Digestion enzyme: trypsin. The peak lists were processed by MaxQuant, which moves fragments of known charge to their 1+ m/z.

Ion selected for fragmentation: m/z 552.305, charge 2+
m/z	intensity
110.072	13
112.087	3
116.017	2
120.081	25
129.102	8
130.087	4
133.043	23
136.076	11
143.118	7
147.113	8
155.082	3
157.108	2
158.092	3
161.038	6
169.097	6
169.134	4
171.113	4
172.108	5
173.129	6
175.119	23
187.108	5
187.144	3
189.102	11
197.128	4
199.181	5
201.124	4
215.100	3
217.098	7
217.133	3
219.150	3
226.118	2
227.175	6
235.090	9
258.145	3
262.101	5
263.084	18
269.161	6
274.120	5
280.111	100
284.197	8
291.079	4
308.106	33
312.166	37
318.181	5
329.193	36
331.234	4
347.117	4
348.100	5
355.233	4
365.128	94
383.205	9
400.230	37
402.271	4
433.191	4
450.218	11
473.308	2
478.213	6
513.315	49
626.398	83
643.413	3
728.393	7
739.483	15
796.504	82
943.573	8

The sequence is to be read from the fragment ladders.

The precursor ion (m/z 552.305, charge 2+) has a neutral mass of 1102.595 Da.

y ladder, read from the C-terminal end, beginning with water plus a proton (19.018):
y1 175.119: +156.101 = R
y3 329.193: +154.074 = a gap, perhaps G + P
y4 400.230: +71.037 = A
y5 513.315: +113.085 = L/I
y6 626.398: +113.083 = L/I
y7 739.483: +113.085 = L/I
y8 796.504: +57.021 = G
y9 943.573: +147.069 = F
Intact peptide (MH+) less the final y ion: 160.03 = C(+57.02)

Start at 1.007 (a proton) and follow the b series from the N-terminus:
b2 308.106: +307.099 = a gap, perhaps C(+57.02) + F
b3 365.128: +57.022 = G
b4 478.213: +113.085 = L/I

These singly charged ions give only part of the sequence: C[Carbamidomethyl]FGLLLA[154.074 Da]R. L is written for L/I.

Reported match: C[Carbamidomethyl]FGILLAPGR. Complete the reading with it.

- PG: calculated 154.074, observed 154.074
Peptide mass: 1102.596 Da (calculated).

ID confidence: 99%
Marked peaks: immonium R-NH3 112.087, immonium F 120.081, a1 133.043, internal GI-CO 143.118, internal PG 155.082, y1-H2O 157.108, y1-NH3 158.092, internal AP 169.097, internal GI 171.113, y1 175.119, internal IL-CO 199.181, internal APG 226.118, internal IL 227.175, a2 280.111, internal GIL 284.197, b2 308.106, y3-NH3 312.166, internal FGI 318.181, y3 329.193, b3-H2O 347.117, b3 365.128, y4-NH3 383.205, y4 400.230, a4 450.218, b4 478.213, y5 513.315, y6 626.398, y7 739.483, y8 796.504, y9 943.573